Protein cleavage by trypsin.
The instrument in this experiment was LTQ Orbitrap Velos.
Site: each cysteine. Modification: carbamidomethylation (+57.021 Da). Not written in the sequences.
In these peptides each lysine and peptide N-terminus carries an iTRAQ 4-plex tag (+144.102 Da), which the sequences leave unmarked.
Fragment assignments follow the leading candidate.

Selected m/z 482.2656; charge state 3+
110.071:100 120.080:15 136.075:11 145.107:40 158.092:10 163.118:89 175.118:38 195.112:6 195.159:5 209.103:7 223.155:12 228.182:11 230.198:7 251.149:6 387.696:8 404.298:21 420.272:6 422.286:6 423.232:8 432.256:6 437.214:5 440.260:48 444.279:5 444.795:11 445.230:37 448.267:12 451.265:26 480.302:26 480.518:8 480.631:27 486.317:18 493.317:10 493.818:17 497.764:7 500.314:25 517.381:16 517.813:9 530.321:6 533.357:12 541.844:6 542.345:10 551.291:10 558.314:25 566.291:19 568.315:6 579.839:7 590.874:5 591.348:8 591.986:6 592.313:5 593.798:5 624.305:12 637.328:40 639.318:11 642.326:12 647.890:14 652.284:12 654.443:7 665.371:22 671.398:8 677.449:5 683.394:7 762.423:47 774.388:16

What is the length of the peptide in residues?
10 residues long.

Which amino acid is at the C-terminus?
That is arginine (R).

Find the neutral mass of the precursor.
1443.775 Da, found by subtracting 1.00728 from the m/z and multiplying the difference by 3.

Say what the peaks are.
ion	m/z
immonium H	110.071
immonium Y	136.075
whole tag	145.107
y1-NH3	158.092
y1	175.118
y6(2+)	387.696
int IHAD	437.214
b2	445.230
y3	451.265
b7(2+)	497.764
a3	530.321
b3	558.314
y4	566.291
y5	637.328
b4	671.398
y6	774.388

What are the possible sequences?
YHIIHADIYR - 99%

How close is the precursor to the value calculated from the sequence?
Taking 482.2654 as the calculated m/z, the error equals +0.3 ppm.

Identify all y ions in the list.
y1, y3, y4, y5 and y6.

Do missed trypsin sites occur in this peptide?
Zero.

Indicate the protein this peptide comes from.
Methionine--tRNA ligase, cytoplasmic (MARS1, P56192), residues 336 to 345.